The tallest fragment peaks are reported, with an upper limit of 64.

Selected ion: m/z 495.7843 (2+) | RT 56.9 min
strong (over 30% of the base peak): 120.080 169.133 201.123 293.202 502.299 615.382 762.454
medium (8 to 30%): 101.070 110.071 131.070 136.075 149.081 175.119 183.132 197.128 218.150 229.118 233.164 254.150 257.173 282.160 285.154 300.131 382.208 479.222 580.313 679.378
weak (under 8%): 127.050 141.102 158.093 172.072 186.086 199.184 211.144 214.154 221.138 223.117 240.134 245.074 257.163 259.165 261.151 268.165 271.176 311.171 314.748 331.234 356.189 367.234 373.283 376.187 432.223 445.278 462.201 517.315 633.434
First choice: DLFLGNIAK
ID confidence: 0.99
Modifications: none; Molecular formula: C46H75N11O13; Calculated monoisotopic mass: 989.5546 Da; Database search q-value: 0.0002; Observed mass: 989.554 Da; Order taken from the database: D1-L2, A8-K9
Marked peaks: 120.080 imm. F, 172.072 int(GN), 201.123 a2, 218.150 y2, 229.118 b2, 285.154 int(LGN), 331.234 y3, 376.187 b3, 432.223 int(FLGN), 445.278 y4, 502.299 y5, 615.382 y6, 762.454 y7

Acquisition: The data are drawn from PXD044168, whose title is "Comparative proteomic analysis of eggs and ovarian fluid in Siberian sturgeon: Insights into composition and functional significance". The material is from Acipenser baerii. The peptides come from proteins digested with trypsin. Measured on Orbitrap Exploris 480.